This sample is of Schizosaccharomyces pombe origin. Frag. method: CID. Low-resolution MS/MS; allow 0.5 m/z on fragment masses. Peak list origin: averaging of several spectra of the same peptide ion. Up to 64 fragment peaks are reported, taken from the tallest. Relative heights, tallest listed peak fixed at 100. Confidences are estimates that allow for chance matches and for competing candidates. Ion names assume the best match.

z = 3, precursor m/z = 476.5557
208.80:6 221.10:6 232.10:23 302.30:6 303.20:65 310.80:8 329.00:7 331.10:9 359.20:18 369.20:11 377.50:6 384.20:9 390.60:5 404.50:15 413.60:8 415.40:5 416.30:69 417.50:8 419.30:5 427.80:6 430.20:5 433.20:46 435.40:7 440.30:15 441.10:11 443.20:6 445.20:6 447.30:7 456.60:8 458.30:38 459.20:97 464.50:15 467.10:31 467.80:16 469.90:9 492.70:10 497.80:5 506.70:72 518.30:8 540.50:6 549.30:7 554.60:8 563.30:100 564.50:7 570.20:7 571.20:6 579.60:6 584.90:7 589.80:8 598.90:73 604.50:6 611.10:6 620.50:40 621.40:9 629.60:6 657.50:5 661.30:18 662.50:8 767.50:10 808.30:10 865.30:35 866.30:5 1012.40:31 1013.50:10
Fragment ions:
232.10  y2
303.20  y3
416.30  y4
563.30  y5
620.50  y6
310.80  y6(2+)
767.50  y7
384.20  y7(2+)
464.50  y8(2+)
661.30  b5
331.10  b5(2+)
808.30  b6
404.50  b6(2+)
865.30  b7
433.20  b7(2+)
1012.40  b8
506.70  b8(2+)
598.90  b10(2+)
221.10  b2-18
589.80  b10-18(2+)
621.40  y6 iso1
866.30  b7 iso1
1013.50  b8 iso1
Proposed peptide: HTDFC[Carbamidomethyl]FGFIAGR - 0.99
Modified residues: carbamidomethylation on C5
Molecular formula: C65H90N18O17S
Theoretical neutral mass: 1426.6452 Da
Organism: Schizosaccharomyces pombe
Stretches of unproven order: H1-F4, G11-R12